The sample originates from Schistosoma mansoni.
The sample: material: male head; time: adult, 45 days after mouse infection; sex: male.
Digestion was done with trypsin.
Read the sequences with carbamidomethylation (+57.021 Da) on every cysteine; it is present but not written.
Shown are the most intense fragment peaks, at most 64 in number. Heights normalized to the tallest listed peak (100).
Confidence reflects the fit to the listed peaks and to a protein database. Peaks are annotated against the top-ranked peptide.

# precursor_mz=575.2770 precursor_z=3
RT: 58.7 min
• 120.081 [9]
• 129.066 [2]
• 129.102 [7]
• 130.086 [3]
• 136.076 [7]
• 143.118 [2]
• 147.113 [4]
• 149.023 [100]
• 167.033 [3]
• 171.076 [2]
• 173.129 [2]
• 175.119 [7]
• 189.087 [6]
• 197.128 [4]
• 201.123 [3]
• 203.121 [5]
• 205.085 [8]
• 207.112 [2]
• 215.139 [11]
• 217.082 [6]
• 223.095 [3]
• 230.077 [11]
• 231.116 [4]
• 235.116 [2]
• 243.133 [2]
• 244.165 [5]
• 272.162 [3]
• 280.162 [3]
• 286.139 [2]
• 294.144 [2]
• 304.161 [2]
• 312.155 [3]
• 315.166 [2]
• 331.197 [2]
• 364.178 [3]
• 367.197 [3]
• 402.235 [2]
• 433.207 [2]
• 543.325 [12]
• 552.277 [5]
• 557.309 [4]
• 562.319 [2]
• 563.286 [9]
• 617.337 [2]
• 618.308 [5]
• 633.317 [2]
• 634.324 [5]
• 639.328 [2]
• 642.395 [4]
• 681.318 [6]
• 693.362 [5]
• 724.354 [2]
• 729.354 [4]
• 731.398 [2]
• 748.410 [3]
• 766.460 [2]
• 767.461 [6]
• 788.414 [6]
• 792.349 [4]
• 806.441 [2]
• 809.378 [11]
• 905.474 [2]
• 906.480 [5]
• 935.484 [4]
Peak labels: {"129.10": "y1-18", "130.09": "y1-17", "136.08": "imm. Y", "147.11": "y1", "197.13": "b2", "367.20": "y3", "617.34": "y5"}
Peptide call: VPMM(+15.99)M(+15.99)KEEVLHYGK 40%; else VPM(+15.99)MM(+15.99)KEEVLHYGK 30%; else VPM(+15.99)M(+15.99)MKEEVLHYGK 20%
Precursor neutral mass: 1722.809 Da